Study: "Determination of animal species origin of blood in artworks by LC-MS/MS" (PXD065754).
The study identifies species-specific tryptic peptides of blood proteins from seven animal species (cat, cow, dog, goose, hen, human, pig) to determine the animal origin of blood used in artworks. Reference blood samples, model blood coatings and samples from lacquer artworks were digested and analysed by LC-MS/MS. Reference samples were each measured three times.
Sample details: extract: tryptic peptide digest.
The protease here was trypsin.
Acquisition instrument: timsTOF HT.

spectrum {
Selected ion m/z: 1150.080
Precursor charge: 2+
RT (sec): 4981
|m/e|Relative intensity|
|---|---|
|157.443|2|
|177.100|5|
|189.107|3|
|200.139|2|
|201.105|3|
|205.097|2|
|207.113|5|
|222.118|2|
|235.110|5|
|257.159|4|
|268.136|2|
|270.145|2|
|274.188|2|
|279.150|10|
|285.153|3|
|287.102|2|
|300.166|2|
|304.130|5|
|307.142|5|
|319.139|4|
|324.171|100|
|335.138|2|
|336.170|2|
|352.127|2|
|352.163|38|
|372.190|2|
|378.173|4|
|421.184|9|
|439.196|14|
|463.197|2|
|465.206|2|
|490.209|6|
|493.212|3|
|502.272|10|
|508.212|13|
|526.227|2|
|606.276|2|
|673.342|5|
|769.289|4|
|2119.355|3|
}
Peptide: [+57.0215]-FFSSFGNLSSPTAILGNPMVR
Estimated confidence: 40%
Alternative assignments: none
Peak annotations: 177.100 (a1), 205.097 (b1), 257.159 (y2-NH3), 270.145 (int. PTA), 274.188 (y2), 285.153 (int. GNL), 319.139 (int. FGN), 324.171 (a2), 352.163 (b2), 421.184 (b3-H2O), 439.196 (b3), 508.212 (b4-H2O), 526.227 (b4), 673.342 (y6)